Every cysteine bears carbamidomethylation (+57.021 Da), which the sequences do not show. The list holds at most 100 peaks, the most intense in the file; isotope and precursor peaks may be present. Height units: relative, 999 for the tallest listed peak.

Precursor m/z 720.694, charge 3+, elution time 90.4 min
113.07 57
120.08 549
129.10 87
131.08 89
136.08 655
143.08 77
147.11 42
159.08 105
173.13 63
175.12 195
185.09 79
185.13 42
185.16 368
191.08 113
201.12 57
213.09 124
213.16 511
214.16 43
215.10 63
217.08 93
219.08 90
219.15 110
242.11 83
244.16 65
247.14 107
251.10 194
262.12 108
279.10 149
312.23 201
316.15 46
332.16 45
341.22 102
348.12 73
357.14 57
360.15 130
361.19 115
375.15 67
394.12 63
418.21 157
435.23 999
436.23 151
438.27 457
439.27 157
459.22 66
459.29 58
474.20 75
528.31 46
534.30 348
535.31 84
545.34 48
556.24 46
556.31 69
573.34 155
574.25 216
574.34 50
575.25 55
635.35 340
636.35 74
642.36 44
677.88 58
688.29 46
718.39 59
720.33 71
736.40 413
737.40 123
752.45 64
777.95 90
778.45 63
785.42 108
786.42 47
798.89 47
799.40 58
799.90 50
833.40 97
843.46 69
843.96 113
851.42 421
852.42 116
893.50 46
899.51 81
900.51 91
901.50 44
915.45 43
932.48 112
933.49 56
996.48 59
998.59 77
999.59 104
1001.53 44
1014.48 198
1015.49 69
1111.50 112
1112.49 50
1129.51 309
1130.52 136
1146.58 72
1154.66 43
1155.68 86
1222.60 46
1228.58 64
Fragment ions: 175.12 y1 +R, 435.23 y3 +PY, 534.30 y4 +V, 635.35 y5 +T, 736.40 y6 +T, 851.42 y7 +D, 1014.48 y8 +Y, 1129.51 y9 +D, 1228.58 y10 +V, 213.16 b2 +IV, 312.23 b3 +V, 459.29 b4 +F, 573.34 b5 +N, 785.42 b7 +PD, 932.48 b8 +F, 1146.58 b10 +VD, 418.21 y3-NH3, 996.48 y8-H2O, 1111.50 y9-H2O, 556.31 b5-NH3, 915.45 b8-NH3, 185.16 a2, 545.34 a5, 173.13 internal TV-CO, 185.09 internal PD-CO, 201.12 internal TV, 213.09 internal PD, 215.10 internal VD, 217.08 internal DT, 219.15 internal VF-CO, 247.14 internal VF, 251.10 internal DY-CO, 262.12 internal FN, 279.10 internal DY, 360.15 internal PDF, 394.12 internal DYD, 459.22 internal PDFV, 574.25 internal PDFVD, 120.08 imm F, 136.08 imm Y, 214.16 b2+i, 436.23 y3+i, 535.31 y4+i, 574.34 b5+i, 575.25 internal PDFVD+i, 636.35 y5+i, 737.40 y6+i, 852.42 y7+i, 933.49 b8+i, 1015.49 y8+i, 1130.52 y9+i
What it could be:
1. IVVFNPDFVDYDTTVPYR | 99%
Mods: none; Formula: C102H146N22O30; Monoisotopic mass: 2159.0575 Da; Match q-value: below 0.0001
Another precursor seems to contribute: GTTDVMSLAQGVVFWKPPPK, 3+, precursor 720.05. Ions: 147.11 y1, 159.08 b2, 244.16 y2, 341.22 y3, 375.15 b4, 438.27 y4, 899.51 y7, 1154.66 y10

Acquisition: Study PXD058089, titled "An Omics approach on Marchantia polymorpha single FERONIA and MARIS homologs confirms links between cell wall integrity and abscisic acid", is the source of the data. The biological source of the sample is Marchantia polymorpha. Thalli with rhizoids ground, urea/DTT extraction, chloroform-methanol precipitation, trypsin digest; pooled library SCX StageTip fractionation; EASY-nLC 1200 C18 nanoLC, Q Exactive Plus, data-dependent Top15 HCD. Sample conditions: run type: fraction series; material: thallus with rhizoids; pooled conditions: Tak-1, Tak-2, Mpfer-1, Mpmri-1; extract: strong cation exchange fractionation; fraction: SCX fraction 8. Enzyme used for proteolysis: trypsin. Instrument: Q Exactive Plus, HCD.